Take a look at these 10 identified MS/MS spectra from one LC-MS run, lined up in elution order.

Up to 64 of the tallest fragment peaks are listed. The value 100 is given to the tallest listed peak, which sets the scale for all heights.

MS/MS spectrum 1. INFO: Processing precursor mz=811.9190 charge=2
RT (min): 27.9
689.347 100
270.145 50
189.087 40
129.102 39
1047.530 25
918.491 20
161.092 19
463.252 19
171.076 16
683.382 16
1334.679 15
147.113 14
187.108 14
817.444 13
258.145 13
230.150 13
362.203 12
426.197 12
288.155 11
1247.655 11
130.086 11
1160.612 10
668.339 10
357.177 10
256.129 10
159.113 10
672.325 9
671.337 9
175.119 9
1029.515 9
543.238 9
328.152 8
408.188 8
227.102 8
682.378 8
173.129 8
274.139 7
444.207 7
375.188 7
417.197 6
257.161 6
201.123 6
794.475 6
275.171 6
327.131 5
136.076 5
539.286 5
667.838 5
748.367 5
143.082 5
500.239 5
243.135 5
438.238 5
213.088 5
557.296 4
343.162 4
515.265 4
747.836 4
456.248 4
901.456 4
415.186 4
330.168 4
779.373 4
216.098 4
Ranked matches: {"TSVSSIETKPETSQK with an M+1 precursor": "high"}
Calculated monoisotopic mass: 1620.8206 Da; Intensity explained: 85%; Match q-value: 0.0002; Protein match: Flagellar hook-associated protein 2 (fliD, Q73MN6); Protein's organism: Treponema denticola
Fragment matches:
y1	147.11
y2	275.17
y3	362.20
y4	463.25
y6	689.35
y7	817.44
y8	918.49
y9	1047.53
y10	1160.61
y11	1247.66
y12	1334.68
y12^2	667.84
b2	189.09
b3	288.16
b4	375.19
y1-H2O	129.10
y1-NH3	130.09
y2-H2O	257.16
y2-NH3	258.15
y6-H2O	671.34
y6-NH3	672.33
y8-NH3	901.46
y9-H2O	1029.52
y9-H2O^2	515.27
b2-H2O	171.08
b3-H2O	270.15
b4-H2O	357.18
b5-H2O	444.21
b6-H2O	557.30
a2	161.09
int SV-CO	159.11
int SI-CO	173.13
int SV	187.11
int SI	201.12
int SQ	216.10
int PE	227.10
int TK	230.15
int IE	243.14
int SVS-H2O	256.13
int SVS	274.14
int PET	328.15
int SIE	330.17
int PETS	415.19
int SSIE	417.20
int ETKP	456.25
int PETSQ	543.24
y12^2 isotope	668.34

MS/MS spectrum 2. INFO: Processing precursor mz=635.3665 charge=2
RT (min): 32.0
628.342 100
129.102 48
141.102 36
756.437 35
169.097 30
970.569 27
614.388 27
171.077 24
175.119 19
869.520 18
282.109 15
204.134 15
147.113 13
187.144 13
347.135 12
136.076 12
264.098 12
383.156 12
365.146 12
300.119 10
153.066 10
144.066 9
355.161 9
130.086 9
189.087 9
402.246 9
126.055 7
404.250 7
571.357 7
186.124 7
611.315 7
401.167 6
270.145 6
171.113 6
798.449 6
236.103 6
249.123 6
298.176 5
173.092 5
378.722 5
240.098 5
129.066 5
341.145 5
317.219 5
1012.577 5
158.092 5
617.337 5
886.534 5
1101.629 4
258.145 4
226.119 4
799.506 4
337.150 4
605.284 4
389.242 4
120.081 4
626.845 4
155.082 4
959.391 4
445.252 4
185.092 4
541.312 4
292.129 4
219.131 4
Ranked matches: {"[Delta:H(2)C(2)]-AATNSGKPLSLGK": "fairly high"}
Calculated monoisotopic mass: 1268.7089 Da; Intensity explained: 31%; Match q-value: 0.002; Protein match: Lipoprotein, putative (TDE_1584, Q73MC5); Protein's organism: Treponema denticola
Fragment matches:
y1	147.11
y2	204.13
y3	317.22
y4	404.25
y6	614.39
y8	799.51
y9	886.53
y11	1101.63
b2	169.10
b3	270.15
y1-H2O	129.10
y1-NH3	130.09
y2-H2O	186.12
a2	141.10
parent-NH3^2	626.85
int SLG	258.15
int PLS	298.18

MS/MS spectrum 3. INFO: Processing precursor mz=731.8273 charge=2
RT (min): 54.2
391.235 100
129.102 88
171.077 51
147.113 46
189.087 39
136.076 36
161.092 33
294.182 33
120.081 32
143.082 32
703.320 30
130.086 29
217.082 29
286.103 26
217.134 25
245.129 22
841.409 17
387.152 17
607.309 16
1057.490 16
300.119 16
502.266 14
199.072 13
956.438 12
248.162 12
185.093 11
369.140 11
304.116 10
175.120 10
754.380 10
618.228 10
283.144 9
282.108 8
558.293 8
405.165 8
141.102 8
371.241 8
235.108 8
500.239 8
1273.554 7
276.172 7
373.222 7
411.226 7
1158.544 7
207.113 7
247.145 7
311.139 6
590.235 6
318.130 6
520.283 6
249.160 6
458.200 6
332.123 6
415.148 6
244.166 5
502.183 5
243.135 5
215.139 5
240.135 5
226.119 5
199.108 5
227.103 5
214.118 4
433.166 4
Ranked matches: {"STDTTN[Deamidated]SFSEPFK with an M+1 precursor": "fairly high"}
Calculated monoisotopic mass: 1460.6307 Da; Intensity explained: 73%; Protein match: Protein-glutamate methylesterase/protein-glutamine glutaminase (cheB, P62646); Protein's organism: Treponema denticola
Fragment matches:
y1	147.11
y2	294.18
y3	391.24
y4	520.28
y5	607.31
y6	754.38
y7	841.41
y8	956.44
y9	1057.49
y10	1158.54
y11	1273.55
b2	189.09
b3	304.12
b4	405.17
y1-H2O	129.10
y1-NH3	130.09
y2-H2O	276.17
y3-H2O	373.22
y4-H2O	502.27
b2-H2O	171.08
b3-H2O	286.10
b4-H2O	387.15
a2	161.09
int TD-H2O	199.07
int EP-CO	199.11
int SF-CO	207.11
int TD	217.08
int PF-CO	217.13
int EP	227.10
int SF	235.11
int PF	245.13
int TDT-H2O	300.12
int TDT	318.13
immonium F	120.08

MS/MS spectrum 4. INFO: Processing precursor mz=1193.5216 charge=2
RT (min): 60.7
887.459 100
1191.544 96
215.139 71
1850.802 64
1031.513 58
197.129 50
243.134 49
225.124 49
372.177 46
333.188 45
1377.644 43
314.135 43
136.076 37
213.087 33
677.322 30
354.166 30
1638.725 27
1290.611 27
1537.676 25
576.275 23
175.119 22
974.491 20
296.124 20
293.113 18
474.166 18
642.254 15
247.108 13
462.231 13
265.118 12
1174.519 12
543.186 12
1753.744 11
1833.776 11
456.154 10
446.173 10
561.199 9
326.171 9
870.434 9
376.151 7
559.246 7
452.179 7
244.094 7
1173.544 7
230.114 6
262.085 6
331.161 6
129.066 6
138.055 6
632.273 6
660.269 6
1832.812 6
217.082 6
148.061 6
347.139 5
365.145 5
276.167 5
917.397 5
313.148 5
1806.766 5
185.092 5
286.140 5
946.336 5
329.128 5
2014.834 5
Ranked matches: {"EIEYPDTC[Carbamidomethyl]SVC[Carbamidomethyl]GSPLTNEGTR with an M+1 precursor": "high"}
Calculated monoisotopic mass: 2384.0260 Da; Intensity explained: 85%; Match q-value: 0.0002; Protein match: DNA ligase (ligA, Q73MH0); Protein's organism: Treponema denticola
Fragment matches:
y1	175.12
y2	276.17
y3	333.19
y4	462.23
y5	576.28
y6	677.32
y8	887.46
y9	974.49
y10	1031.51
y11	1191.54
y12	1290.61
y13	1377.64
y14	1537.68
y15	1638.73
y16	1753.74
y17	1850.80
b2	243.13
b3	372.18
y5-NH3	559.25
y8-NH3	870.43
y11-H2O	1173.54
y11-NH3	1174.52
y17-NH3	1833.78
y17-NH3^2	917.40
b2-H2O	225.12
b3-H2O	354.17
a2	215.14
int SP	185.09
int PD	213.09
int DT	217.08
int NE	244.09
int TC[Carbamidomethyl]	262.09
int EY-CO	265.12
int EY	293.11
int PDT-H2O	296.12
int PDT	314.14
int C[Carbamidomethyl]SV-H2O	329.13
int C[Carbamidomethyl]SV	347.14
int YPD	376.15
int PDTC[Carbamidomethyl]	474.17
int PDTC[Carbamidomethyl]S	561.20
int PDTC[Carbamidomethyl]SV	660.27
immonium Y	136.08

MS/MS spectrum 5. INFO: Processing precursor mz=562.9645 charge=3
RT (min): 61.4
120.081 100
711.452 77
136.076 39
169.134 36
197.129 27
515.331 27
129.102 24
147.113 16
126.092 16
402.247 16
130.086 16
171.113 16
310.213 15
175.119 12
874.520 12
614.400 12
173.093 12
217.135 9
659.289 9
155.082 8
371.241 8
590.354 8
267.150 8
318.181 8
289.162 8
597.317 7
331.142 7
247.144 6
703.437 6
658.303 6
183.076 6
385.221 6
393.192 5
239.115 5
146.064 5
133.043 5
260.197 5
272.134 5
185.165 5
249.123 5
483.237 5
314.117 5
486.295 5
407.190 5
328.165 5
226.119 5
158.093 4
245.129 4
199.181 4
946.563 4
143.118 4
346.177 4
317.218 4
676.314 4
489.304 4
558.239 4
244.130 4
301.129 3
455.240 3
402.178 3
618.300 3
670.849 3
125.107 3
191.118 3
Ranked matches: {"[Acetyl]-KC[Carbamidomethyl]PFTHYPVIIGGR": "fairly high"}
Calculated monoisotopic mass: 1685.8712 Da; Intensity explained: 70%; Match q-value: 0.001; Protein match: Pyruvate ferredoxin/flavodoxin oxidoreductase family protein (TDE_0665, Q73PY0); Protein's organism: Treponema denticola
Fragment matches:
y1	175.12
y3	289.16
y4	402.25
y5	515.33
y6	614.40
y7	711.45
y8	874.52
b1	171.11
b2	331.14
b5	676.31
b6^2	407.19
y1-NH3	158.09
y3-NH3	272.13
y4-NH3	385.22
b2-NH3	314.12
b4-NH3	558.24
b5-H2O	658.30
b5-NH3	659.29
a1	143.12
int PV-CO	169.13
int PV	197.13
int PF-CO	217.14
int TH	239.12
int PF	245.13
int FT	249.12
int HY	301.13
int PVI	310.21
int PFT-H2O	328.17
int PFT	346.18
int THY	402.18
int PFTH	483.24
immonium F	120.08
immonium C(cam)	133.04
immonium Y	136.08

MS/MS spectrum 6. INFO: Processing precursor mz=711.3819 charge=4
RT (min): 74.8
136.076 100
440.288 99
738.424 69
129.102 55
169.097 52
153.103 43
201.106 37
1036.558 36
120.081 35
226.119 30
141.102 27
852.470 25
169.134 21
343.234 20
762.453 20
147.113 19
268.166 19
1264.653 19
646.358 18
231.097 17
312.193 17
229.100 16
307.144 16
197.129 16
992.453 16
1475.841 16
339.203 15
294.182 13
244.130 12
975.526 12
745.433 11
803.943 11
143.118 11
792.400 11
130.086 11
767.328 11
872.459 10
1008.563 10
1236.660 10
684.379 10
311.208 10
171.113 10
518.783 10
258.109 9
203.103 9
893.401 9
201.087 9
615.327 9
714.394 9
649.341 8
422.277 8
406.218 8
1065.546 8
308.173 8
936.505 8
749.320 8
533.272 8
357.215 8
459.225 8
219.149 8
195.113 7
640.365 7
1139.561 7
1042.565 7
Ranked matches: {"IKGEAFVTEYPMPVFDRVPPQPPVK with an M+1 precursor": "fairly high"}
Calculated monoisotopic mass: 2840.4935 Da; Intensity explained: 63%; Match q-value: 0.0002; Protein match: Glycine reductase complex selenoprotein GrdB2 (grdB-2, Q73KU8); Protein's organism: Treponema denticola
Fragment matches:
y1	147.11
y3	343.23
y4	440.29
y7	762.45
y11^2	640.37
y13	1475.84
y13^2	738.42
y14^2	803.94
y15^2	852.47
b6	646.36
b7	745.43
y1-H2O	129.10
y1-NH3	130.09
y4-H2O	422.28
b3-H2O^2	141.10
int PV-CO	169.13
int PP	195.11
int PV	197.13
int EA	201.09
int PM-CO	201.11
int TE-CO	203.10
int PQ	226.12
int PM	229.10
int TE	231.10
int GEA	258.11
int VPP	294.18
int PVFD	459.23
int PVFDR	615.33
int PVFDRV	714.39
immonium F	120.08
immonium Y	136.08

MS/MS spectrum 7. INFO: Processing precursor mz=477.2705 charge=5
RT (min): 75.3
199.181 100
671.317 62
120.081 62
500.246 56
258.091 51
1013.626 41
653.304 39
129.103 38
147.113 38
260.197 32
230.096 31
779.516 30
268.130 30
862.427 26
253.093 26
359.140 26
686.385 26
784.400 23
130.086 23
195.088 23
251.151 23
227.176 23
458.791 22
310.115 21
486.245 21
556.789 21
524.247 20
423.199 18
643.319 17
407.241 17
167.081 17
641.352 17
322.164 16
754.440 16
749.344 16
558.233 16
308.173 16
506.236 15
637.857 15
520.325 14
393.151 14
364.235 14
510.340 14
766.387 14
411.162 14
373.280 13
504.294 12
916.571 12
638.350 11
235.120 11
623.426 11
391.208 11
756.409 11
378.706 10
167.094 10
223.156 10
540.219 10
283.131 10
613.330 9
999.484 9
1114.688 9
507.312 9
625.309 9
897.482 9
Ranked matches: {"LLLGHDTFIPC[Carbamidomethyl]TPHGVIHLLK with an M+1 precursor": "high"}
Calculated monoisotopic mass: 2380.3089 Da; Intensity explained: 48%; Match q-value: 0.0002; Protein match: Bifunctional protein FolD (folD, Q73RS2); Protein's organism: Treponema denticola
Fragment matches:
y1	147.11
y2	260.20
y3	373.28
y4	510.34
y5	623.43
y7	779.52
y8	916.57
y8^2	458.79
y9	1013.63
y9^2	507.31
y11^2	637.86
y12^2	686.39
b2	227.18
b8	897.48
y1-H2O	129.10
y1-NH3	130.09
a2	199.18
int LGH	308.17
int GHD	310.12
int PC[Carbamidomethyl]T	359.14
int IHL	364.24
int PHGV	391.21
int HGVI	407.24
int GHDT	411.16
int LGHD	423.20
int PHGVI	504.29
int PHGVIH	641.35
immonium F	120.08

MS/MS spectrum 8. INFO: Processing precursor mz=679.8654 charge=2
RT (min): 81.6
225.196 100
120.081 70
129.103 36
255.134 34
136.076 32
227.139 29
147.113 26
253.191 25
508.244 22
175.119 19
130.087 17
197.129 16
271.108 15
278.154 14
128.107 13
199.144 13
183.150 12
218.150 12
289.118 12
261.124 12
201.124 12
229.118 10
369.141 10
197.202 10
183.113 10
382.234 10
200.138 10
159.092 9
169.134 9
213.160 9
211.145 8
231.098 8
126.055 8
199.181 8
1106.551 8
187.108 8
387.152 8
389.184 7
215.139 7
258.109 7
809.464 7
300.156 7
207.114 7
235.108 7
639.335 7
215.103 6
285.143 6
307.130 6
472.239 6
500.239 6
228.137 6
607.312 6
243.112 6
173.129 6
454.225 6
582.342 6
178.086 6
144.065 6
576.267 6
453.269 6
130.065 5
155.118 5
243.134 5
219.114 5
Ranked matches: {"[Delta:H(2)C(2)]-IIEAADLVTEMK": "fairly high"}
Calculated monoisotopic mass: 1357.7163 Da; Intensity explained: 36%; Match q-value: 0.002; Protein match: corrinoid adenosyltransferase (cobO, Q73R81); Protein's organism: Treponema denticola
Fragment matches:
y1	147.11
y2	278.15
y4	508.24
y5	607.31
b2	253.19
b3	382.23
b4	453.27
b6	639.34
y1-H2O	129.10
y1-NH3	130.09
y2-NH3	261.12
y3-H2O	389.18
a2	225.20
int AAD	258.11
int ADL	300.16
int EAAD	387.15

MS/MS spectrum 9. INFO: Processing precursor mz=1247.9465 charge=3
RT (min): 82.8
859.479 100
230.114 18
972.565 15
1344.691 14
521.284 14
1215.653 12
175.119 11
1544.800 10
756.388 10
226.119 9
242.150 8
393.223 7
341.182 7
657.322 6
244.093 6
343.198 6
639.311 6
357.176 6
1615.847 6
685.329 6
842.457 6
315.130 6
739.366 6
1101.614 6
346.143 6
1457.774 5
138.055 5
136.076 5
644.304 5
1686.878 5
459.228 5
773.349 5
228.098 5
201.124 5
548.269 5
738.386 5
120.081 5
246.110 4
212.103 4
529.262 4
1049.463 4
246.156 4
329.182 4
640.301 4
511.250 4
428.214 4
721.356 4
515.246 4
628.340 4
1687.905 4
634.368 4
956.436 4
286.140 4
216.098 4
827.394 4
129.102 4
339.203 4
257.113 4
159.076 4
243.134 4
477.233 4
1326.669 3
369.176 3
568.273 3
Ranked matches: {"TQLQDAVPM[Oxidation]TLGQEFESYAASLENEIPQIQFAR with an M+1 precursor": "high"}
Calculated monoisotopic mass: 3739.8040 Da; Intensity explained: 81%; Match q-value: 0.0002; Protein match: Aspartate ammonia-lyase, putative (TDE_1993, Q73L72); Protein's organism: Treponema denticola
Fragment matches:
y1	175.12
y2	246.16
y3	393.22
y4	521.28
y5	634.37
y7	859.48
y8	972.57
y9	1101.61
y10	1215.65
y11	1344.69
y12	1457.77
y13	1544.80
y14	1615.85
y15	1686.88
b2	230.11
b3	343.20
b6	657.32
b7	756.39
y7-NH3	842.46
y11-H2O	1326.67
b2-H2O	212.10
b5-H2O	568.27
b6-H2O	639.31
b6-NH3	640.30
b7-H2O	738.39
b7-NH3	739.37
int AS	159.08
int SL	201.12
int QD-CO	216.10
int PQ	226.12
int QL	242.15
int LE	243.13
int QD	244.09
int DAV	286.14
int QDA	315.13
int IPQ	339.20
int PM[Oxidation]T	346.14
int LQD	357.18
int LQDA	428.21
int PM[Oxidation]TL	459.23
int PM[Oxidation]TLGQ	644.30
immonium F	120.08
immonium Y	136.08

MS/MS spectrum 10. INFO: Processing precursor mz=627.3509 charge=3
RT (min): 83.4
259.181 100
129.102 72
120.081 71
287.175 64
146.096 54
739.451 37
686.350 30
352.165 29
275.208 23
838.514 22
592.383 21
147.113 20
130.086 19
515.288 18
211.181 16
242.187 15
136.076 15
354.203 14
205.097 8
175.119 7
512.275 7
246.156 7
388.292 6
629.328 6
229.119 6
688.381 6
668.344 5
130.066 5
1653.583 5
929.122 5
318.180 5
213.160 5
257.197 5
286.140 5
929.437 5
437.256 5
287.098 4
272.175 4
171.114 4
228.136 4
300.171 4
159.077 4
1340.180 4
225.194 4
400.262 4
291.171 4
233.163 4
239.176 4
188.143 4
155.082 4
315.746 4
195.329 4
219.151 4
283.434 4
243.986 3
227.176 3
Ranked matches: {"[Delta:H(2)C(2)]-LFIDNGADGLVFGFLKK": "fairly high"}
Calculated monoisotopic mass: 1879.0244 Da; Intensity explained: 74%; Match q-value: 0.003; Protein match: PF03932 family protein CutC (cutC, Q73KH5); Protein's organism: Treponema denticola
Fragment matches:
y1	147.11
y2	275.21
y3	388.29
y5	592.38
y6	739.45
y7	838.51
b2	287.18
b3	400.26
b4	515.29
b5	629.33
b6	686.35
b9	929.44
y1-H2O	129.10
y1-NH3	130.09
y2-H2O	257.20
b6-H2O	668.34
a2	259.18
int GL	171.11
int FG	205.10
int LV	213.16
int ID	229.12
int LK	242.19
int DGL	286.14
int DNG	287.10
int GFL	318.18
int FGF	352.17
immonium F	120.08

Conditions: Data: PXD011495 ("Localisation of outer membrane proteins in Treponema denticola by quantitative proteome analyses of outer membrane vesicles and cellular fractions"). Sample from Treponema denticola ATCC 35405. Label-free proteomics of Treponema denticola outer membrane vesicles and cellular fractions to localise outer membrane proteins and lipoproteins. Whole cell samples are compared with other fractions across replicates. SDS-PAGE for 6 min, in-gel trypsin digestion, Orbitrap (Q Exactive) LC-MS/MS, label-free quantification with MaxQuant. Sample details: strain: ATCC 35405. Protease: trypsin. Instrument: Q Exactive (fragmentation by HCD).